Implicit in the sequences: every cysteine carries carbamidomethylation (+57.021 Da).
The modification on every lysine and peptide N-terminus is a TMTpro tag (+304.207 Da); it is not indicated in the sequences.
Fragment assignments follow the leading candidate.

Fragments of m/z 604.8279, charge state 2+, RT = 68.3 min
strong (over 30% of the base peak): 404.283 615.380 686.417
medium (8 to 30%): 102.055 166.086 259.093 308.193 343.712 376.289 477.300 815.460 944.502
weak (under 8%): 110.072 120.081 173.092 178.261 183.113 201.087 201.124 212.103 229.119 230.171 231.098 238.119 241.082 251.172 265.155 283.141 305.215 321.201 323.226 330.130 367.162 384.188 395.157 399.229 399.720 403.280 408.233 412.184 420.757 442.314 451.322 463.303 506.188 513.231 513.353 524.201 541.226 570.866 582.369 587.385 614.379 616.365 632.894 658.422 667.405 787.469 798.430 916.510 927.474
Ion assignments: 166.086 -> y(1), 265.155 -> y(2), 404.283 -> b(1), 615.380 -> b(3), 686.417 -> b(4), 815.460 -> b(5), 944.502 -> b(6), 798.430 -> b(5)-17, 927.474 -> b(6)-17, 376.289 -> a(1), 587.385 -> a(3), 658.422 -> a(4), 787.469 -> a(5), 916.510 -> a(6), 173.092 -> internal AE-28, 201.087 -> internal AE, 201.124 -> internal EV-28, 212.103 -> internal PN, 229.119 -> internal EV, 231.098 -> internal EE-28, 241.082 -> internal EE-18, 259.093 -> internal EE, 283.141 -> internal PNA, 330.130 -> internal AEE, 412.184 -> internal PNAE, 541.226 -> internal PNAEE, 102.055 -> immonium E, 120.081 -> immonium F, 305.215 -> tag ion
Peptide candidates:
1) VPNAEEVF, probability 0.99
Mods: only the fixed ones
Formula: C49[13C]7H86N10[15N]2O17
Monoisotopic mass: 1207.6409 Da
Protein's organism: Mus musculus
Precursor neutral mass: 1207.641 Da
Stretches of unproven order: P2-N3

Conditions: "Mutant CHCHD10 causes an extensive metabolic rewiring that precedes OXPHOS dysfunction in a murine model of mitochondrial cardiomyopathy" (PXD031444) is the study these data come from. Species of origin: Mus musculus. Conditions of this sample: material: heart. Protease for the digest: trypsin. Peptides were fragmented with HCD and the spectra were recorded on Orbitrap Fusion Lumos.